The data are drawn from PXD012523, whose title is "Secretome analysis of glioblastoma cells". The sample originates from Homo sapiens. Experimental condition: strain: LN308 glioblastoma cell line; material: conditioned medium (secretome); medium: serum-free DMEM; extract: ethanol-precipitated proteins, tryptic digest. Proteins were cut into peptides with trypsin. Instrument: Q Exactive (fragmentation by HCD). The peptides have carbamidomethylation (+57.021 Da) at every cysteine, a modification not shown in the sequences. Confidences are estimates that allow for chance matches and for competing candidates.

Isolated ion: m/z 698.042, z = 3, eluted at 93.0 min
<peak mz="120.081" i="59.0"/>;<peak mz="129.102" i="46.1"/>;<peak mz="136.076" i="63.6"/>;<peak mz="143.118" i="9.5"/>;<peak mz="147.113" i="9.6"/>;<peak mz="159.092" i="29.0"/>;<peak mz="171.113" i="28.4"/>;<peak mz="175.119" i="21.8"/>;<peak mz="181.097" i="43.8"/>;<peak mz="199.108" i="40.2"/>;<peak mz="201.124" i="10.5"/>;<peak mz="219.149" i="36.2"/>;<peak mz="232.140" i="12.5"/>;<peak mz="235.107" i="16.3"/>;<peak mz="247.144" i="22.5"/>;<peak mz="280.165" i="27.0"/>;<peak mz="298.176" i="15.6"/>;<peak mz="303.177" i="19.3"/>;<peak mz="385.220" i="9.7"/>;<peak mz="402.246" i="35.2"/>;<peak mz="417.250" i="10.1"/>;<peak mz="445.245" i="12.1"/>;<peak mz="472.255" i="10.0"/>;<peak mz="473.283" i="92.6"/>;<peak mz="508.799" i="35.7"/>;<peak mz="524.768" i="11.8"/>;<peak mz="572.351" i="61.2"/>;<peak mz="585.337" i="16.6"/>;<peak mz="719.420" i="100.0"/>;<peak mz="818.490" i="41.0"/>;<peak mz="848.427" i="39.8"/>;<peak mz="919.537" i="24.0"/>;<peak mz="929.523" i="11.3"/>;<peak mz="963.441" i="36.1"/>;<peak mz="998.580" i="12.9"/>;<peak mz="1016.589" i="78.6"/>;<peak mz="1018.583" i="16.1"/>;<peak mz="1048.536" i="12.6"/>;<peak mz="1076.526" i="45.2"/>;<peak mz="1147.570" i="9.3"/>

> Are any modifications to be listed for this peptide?
No, nothing to report.

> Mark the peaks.
175.119 = y1 +R; 232.140 = y2 +G; 303.177 = y3 +A; 402.246 = y4 +V; 473.283 = y5 +A; 572.351 = y6 +V; 719.420 = y7 +F; 818.490 = y8 +V; 919.537 = y9 +T; 1016.589 = y10 +P; 508.799 = y10++; 963.441 = b9; 1076.526 = b10 +I; 385.220 = y4-NH3; 998.580 = y10-H2O; 585.337 = y12-NH3++; 1048.536 = a10; 143.118 = int GI-CO; 171.113 = int GI; 181.097 = int PT-H2O; 199.108 = int PT; 201.124 = int TV; 219.149 = int VF-CO; 247.144 = int VF; 280.165 = int PTV-H2O; 298.176 = int PTV; 417.250 = int VFVA; 445.245 = int PTVF; 120.081 = imm F; 136.076 = imm Y

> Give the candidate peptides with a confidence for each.
IKAEYEGDGIPTVFVAVAGR
How sure: 98%
Not ruled out: none

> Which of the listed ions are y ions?
y1, y2, y3, y4, y5, y6, y7, y8, y9 and y10.

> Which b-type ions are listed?
b9 and b10.